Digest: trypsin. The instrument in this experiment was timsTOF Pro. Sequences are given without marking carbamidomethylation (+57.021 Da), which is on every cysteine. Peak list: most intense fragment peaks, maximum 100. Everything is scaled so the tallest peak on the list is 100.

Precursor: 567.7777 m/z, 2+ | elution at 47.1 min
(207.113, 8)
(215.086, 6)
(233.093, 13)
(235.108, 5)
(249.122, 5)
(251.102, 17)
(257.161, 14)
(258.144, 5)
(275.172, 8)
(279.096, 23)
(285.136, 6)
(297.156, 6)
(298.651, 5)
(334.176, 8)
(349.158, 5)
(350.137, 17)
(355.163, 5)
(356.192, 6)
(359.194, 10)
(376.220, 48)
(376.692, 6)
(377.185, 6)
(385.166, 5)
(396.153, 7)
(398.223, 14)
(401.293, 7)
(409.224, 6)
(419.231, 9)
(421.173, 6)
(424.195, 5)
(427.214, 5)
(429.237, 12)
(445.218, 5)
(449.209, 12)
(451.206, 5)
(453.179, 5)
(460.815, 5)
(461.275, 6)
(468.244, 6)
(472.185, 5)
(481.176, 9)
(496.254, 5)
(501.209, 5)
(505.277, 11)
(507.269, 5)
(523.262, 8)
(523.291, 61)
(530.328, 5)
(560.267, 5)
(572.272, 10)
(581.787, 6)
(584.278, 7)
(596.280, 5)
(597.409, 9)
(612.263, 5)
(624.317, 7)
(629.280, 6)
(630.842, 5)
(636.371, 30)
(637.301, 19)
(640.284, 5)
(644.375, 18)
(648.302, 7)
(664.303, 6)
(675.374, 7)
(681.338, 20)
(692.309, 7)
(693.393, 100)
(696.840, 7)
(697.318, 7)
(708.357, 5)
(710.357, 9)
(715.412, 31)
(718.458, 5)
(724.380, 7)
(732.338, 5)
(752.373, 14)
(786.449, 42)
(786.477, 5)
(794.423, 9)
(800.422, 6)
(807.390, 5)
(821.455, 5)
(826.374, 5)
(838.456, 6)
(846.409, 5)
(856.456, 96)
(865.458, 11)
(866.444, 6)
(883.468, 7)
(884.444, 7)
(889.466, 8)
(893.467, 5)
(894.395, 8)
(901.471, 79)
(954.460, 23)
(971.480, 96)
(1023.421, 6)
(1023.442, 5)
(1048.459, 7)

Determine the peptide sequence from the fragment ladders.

The precursor ion at m/z 567.7777 carries charge 2+, so its neutral mass is 1133.541 Da.

Reading from the C-terminal end, the y series starts at water plus a proton (19.018):
y2 275.172: +256.154 = a gap that fits K + Q (order open)
y3 376.220: +101.048 = T
y4 523.291: +147.071 = F
y5 636.371: +113.080 = L/I
y6 693.393: +57.022 = G
y7 856.456: +163.063 = Y
y8 971.480: +115.024 = D
Final y -> MH+: 163.07 = Y

b ions, from the N-terminus, starting at a proton (1.007):
b2 279.096: +278.089 = a gap that fits D + Y, or M + M(+15.99) (order open)
b(n) 612.263: +333.167 = a gap that fits F + W (order open)

What the steps support is YDYGLFT<256.154>; they leave the rest open. Leu and Ile weigh the same, so both are written L.

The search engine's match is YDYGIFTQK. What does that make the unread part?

- QK: calculated 256.154, observed 256.154
Whole peptide: calculated 1133.539 Da, measured 1133.541.

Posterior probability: 99%
Ion assignments: 275.172 [y2], 376.220 [y3], 523.291 [y4], 636.371 [y5], 693.393 [y6], 856.456 [y7], 971.480 [y8], 279.096 [b2], 612.263 [b5], 257.161 [y2-H2O], 258.144 [y2-NH3], 359.194 [y3-NH3], 505.277 [y4-H2O], 675.374 [y6-H2O], 838.456 [y7-H2O], 954.460 [y8-NH3], 481.176 [b4-H2O], 251.102 [a2], 249.122 [int(FT)], 334.176 [int(YGI)], 377.185 [int(FTQ)], 419.231 [int(GIFT)]